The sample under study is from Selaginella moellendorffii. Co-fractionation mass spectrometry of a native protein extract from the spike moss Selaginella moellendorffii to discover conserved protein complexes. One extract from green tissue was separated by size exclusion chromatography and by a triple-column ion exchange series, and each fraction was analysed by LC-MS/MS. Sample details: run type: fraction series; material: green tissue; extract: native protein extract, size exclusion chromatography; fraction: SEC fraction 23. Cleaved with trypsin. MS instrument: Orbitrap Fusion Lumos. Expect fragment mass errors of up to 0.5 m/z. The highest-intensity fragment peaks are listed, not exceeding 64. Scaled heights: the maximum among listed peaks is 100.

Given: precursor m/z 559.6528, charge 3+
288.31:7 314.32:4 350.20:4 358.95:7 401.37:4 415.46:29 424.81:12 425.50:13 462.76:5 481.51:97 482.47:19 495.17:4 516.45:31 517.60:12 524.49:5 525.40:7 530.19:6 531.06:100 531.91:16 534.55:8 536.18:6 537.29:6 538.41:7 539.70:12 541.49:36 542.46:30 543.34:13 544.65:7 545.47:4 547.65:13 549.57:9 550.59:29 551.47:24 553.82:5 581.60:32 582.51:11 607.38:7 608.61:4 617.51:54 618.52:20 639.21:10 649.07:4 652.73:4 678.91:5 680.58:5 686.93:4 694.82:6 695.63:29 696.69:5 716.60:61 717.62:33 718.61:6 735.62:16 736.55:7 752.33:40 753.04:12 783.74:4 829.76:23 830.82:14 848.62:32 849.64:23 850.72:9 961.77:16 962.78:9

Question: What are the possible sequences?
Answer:
#1 FAM[Oxidation]AGIAGILVTDLLR 99%

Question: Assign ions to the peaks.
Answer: 288.31 (y(2)), 358.95 (y(6)++), 401.37 (y(3)), 415.46 (y(7)++), 424.81 (b(9)++), 481.51 (b(10)++), 516.45 (y(4)), 517.60 (y(4) 13C), 531.06 (b(11)++), 536.18 (y(10)++), 581.60 (b(12)++), 607.38 (b(6)), 617.51 (y(5)), 618.52 (y(5) 13C), 639.21 (b(13)++), 695.63 (b(14)++), 716.60 (y(6)), 717.62 (y(6) 13C), 735.62 (b(8)), 736.55 (b(8) 13C), 752.33 (b(15)++), 829.76 (y(7)), 830.82 (y(7) 13C), 848.62 (b(9)), 961.77 (b(10)), 962.78 (b(10) 13C)

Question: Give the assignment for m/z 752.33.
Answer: What appears at m/z 752.33 is b(15)++, namely the first 15 residues (FAMAGIAGILVTDLL), charge 2+.

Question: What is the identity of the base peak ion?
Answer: The ion b(11)++ gives the peak at m/z 531.06; it corresponds to the first 11 residues (FAMAGIAGILV), charge 2+.

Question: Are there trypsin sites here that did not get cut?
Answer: No, none.

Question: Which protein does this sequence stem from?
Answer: Chlorophyll a-b binding protein, chloroplastic (Lhca5-1, D8QTU2), residues 91 to 106.